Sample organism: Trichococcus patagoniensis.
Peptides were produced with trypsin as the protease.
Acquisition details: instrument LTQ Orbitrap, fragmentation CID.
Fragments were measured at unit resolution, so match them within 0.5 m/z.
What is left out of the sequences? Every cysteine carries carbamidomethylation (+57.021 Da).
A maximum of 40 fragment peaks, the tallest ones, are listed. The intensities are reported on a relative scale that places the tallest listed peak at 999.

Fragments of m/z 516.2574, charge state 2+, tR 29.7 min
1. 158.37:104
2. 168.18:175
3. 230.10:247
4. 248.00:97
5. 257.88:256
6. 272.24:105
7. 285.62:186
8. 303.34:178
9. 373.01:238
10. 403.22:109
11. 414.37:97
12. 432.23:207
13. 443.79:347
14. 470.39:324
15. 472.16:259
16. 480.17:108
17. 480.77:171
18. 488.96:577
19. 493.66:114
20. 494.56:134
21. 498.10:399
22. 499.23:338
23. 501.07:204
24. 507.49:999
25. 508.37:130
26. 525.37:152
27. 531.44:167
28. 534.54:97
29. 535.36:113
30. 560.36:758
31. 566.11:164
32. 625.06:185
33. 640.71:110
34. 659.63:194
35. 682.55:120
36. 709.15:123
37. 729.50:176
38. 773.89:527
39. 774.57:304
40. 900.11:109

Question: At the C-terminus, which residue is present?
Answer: It is arginine (R).

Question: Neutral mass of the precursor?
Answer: 1030.500 Da, calculated as (m/z − 1.00728) × 2.

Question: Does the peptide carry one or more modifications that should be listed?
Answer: No, nothing to report.

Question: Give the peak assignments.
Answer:
303.34: y2 +QR
560.36: y4 +AW
659.63: y5 +V
774.57: y6 +D
373.01: b3 +WAD
472.16: b4 +V
729.50: b6 +AW
525.37: b5-H2O
230.10: a2
507.49: p-H2O^2+

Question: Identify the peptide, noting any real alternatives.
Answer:
#1 WADVAWQR (prob. 95%)